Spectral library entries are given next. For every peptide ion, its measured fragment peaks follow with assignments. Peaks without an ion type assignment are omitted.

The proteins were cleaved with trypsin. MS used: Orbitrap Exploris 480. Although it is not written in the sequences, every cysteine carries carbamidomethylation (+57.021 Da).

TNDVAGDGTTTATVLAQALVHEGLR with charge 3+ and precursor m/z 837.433
175.118,27.4 y1
185.128,12.5 internal-LA
216.097,40.4 b2
230.077,13.4 internal-ND
314.097,15.3 b3-NH3
329.145,9.6 internal-NDV
331.124,100.0 b3
402.198,11.4 a4
430.187,9.6 b4
611.318,28.2 y5
710.388,17.7 y6
823.467,14.3 y7
894.515,18.0 y8
1005.529,17.7 y20 2+
1022.570,26.8 y9
1041.050,26.0 y21 2+
1093.615,46.4 y10
1206.694,48.1 y11
1305.756,19.3 y12
1406.795,26.2 y13
1477.828,12.6 y14
Conf.: 99%

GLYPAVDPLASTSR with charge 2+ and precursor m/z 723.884
136.075,100.0 imm Y
141.102,12.1 internal-PA-CO
143.117,17.7 a2
158.091,8.1 y1-NH3
169.096,32.8 internal-PA
171.112,17.4 b2
175.117,38.3 y1
185.127,10.9 internal-LA
211.143,9.3 internal-PL
268.164,12.7 internal-PAV
286.139,9.5 internal-AVD
383.190,18.3 internal-PAVD
557.297,15.5 y11 2+
557.797,16.9 y11 2+ 13C
731.401,72.4 y7
846.427,30.7 y8
945.504,26.8 y9
1016.528,17.3 y10
1113.580,40.7 y11
Conf.: 99%

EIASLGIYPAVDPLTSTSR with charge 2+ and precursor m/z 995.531
136.075,13.9 imm Y
159.076,4.6 internal-AS
175.118,8.5 y1
215.137,13.3 a2
243.132,12.3 b2
329.180,4.4 internal-ASLG
383.189,18.2 b4-H2O
401.202,12.0 b4
543.310,4.4 a6
553.295,17.2 b6-H2O
571.305,12.8 b6
572.301,11.5 y11 2+
684.392,6.3 b7
761.409,95.5 y7
876.438,12.9 y8
1046.539,6.4 y10
1143.592,100.0 y11
1306.653,62.3 y12
1419.739,12.7 y13
1476.761,40.0 y14
Conf.: 99%

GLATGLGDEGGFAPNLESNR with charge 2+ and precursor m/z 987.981
143.117,35.1 a2
171.111,31.0 b2
175.119,49.4 y1
242.149,32.1 b3
376.192,33.4 y3
829.411,100.0 y7
900.453,71.5 y8
1047.536,30.3 y9
1161.565,51.6 y11
1290.617,62.1 y12
1462.642,48.4 y14
1463.652,63.9 y14 13C
1899.918,24.3 y19-H2O
Conf.: 99%

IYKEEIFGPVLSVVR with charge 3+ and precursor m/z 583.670
120.080,100.0 imm F
136.074,42.9 imm Y
155.080,12.1 internal-GP
169.133,24.6 internal-PV-CO
173.127,16.8 internal-LS-CO
175.118,44.9 y1
197.127,20.2 internal-PV
201.122,19.5 internal-LS
249.157,9.2 a2
254.149,8.8 internal-GPV
274.187,9.4 y2
385.247,8.7 y7 2+
460.282,30.6 y4
573.369,45.0 y5
672.432,21.2 y6
769.489,23.6 y7
826.502,22.8 y8
973.571,10.5 y9
Conf.: 99%